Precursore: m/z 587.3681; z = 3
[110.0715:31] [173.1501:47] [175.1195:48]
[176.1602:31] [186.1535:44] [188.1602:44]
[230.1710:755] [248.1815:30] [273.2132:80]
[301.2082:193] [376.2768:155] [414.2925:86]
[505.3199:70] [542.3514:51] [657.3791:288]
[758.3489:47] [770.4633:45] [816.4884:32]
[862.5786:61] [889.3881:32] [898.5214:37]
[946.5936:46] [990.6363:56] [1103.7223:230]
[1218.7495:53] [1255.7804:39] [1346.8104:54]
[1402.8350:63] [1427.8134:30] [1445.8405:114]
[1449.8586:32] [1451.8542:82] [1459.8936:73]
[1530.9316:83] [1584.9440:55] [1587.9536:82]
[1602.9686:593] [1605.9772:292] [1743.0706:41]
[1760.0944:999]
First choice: [TMT6plex]-ALQDIQK[TMT6plex]EK[TMT6plex]
ID confidence: near certain
Theoretical neutral mass: 1759.0812 Da; Precursor mass error: +0.7 ppm; Share of listed intensity explained: 64%; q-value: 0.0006; Source protein: Early endosome antigen 1 (EEA1, Q15075); Location: 1104-1112; Taxon: Homo sapiens; Order not shown by the fragments: none
Peak annotations: 230.1710 = cleaved tag; 273.2132 = a1; 301.2082 = b1; 376.2768 = y1; 414.2925 = b2; 505.3199 = y2; 542.3514 = b3; 657.3791 = b4; 770.4633 = b5; 862.5786 = y3; 898.5214 = b6; 990.6363 = y4; 1103.7223 = y5; 1218.7495 = y6; 1255.7804 = b7; 1346.8104 = y7; 1459.8936 = y8; 1760.0944 = parent

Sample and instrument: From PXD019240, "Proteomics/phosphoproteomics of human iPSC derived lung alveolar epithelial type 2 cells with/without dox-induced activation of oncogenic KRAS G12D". The sample analysed here came from Homo sapiens. Conditions of this sample: strain: iPSC line with NKX2-1 GFP and SFTPC tdTomato reporters; material: iPSC-derived alveolar epithelial type 2 cells; genotype: doxycycline-inducible KRAS G12D in AAVS1; extract: whole proteome; tmt mix: doxycycline vs vehicle. Proteolysis was carried out with trypsin. Instrument for these spectra: Q Exactive HF-X. Multiply charged fragments may be listed at their singly charged m/z, since the data were charge-deconvoluted.